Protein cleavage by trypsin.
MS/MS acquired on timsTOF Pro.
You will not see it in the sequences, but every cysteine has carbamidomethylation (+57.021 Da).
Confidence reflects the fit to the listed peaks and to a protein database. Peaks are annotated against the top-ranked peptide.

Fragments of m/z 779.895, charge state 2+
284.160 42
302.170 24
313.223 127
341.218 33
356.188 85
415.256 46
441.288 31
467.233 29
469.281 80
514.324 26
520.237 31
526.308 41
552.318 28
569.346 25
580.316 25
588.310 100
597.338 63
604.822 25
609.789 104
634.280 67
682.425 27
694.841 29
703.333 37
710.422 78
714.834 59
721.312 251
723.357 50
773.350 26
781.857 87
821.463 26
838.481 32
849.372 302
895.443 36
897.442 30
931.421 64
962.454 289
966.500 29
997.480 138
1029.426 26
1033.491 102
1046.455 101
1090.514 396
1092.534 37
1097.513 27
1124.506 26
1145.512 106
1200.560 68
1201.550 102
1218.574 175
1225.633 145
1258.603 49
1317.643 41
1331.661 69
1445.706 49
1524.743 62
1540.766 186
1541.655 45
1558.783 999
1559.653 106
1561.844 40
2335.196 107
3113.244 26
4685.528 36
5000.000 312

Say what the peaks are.
520.237 -> y4 | 634.280 -> y5 +N | 721.312 -> y6 +S | 849.372 -> y7 +Q | 962.454 -> y8 +L | 1033.491 -> y9 +A | 1090.514 -> y10 +G | 1218.574 -> y11 +Q | 609.789 -> y11++ | 1331.661 -> y12 +I | 694.841 -> y13++ +G | 1445.706 -> y14 +G | 723.357 -> y14++ | 341.218 -> b4 | 469.281 -> b5 +Q | 597.338 -> b7 +GA | 710.422 -> b8 +L | 838.481 -> b9 +Q | 1200.560 -> y11-H2O | 1201.550 -> y11-NH3 | 714.834 -> y14-NH3++ | 580.316 -> b7-NH3 | 821.463 -> b9-NH3 | 313.223 -> a4 | 569.346 -> a7 | 682.425 -> a8 | 1558.783 -> precursor

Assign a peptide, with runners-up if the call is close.
LGGIQGALQSNESER [99%]

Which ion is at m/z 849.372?
m/z 849.372 represents y7, namely the last 7 residues (QSNESER), charge 1+.

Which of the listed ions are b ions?
b4, b5, b7, b8 and b9.